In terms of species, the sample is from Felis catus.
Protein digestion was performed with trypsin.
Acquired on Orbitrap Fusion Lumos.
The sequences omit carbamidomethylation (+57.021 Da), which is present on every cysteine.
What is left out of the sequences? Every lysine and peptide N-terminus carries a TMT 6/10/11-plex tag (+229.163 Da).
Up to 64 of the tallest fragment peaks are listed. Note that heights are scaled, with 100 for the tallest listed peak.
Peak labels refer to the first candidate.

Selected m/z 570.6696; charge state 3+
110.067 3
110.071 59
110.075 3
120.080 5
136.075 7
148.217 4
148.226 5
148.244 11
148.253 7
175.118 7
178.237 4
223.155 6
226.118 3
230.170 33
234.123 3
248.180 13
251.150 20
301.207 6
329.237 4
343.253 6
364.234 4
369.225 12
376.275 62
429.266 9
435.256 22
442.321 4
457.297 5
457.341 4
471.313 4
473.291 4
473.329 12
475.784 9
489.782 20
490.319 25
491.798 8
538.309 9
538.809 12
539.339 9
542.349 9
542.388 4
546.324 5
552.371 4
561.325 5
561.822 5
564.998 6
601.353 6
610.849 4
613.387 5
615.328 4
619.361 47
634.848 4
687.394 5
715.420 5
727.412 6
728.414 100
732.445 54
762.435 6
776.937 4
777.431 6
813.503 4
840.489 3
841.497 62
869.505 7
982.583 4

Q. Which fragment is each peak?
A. 110.071 (immonium H), 223.155 (int. LH-CO), 230.170 (tag ion), 251.150 (int. LH), 301.207 (b1), 364.234 (int. LHL), 376.275 (y1), 429.266 (b2), 435.256 (y5++), 473.291 (y2-NH3), 489.782 (b7++), 490.319 (y2), 491.798 (y6++), 542.349 (b3), 546.324 (b8++), 564.998 (precursor-NH3+++), 601.353 (y3-H2O), 610.849 (b9++), 613.387 (b4), 619.361 (y3), 715.420 (y4-NH3), 728.414 (b5), 732.445 (y4), 813.503 (a6), 841.497 (b6), 869.505 (y5), 982.583 (y6)

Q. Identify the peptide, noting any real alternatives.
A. AQLADLHLENK
How sure: 0.99

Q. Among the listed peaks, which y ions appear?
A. y1, y2, y3, y4, y5 and y6.

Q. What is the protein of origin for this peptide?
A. protein-ribulosamine 3-kinase (FN3KRP, A0ABI7WIG1), residues 105 to 115.

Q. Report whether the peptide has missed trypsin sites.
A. No, none.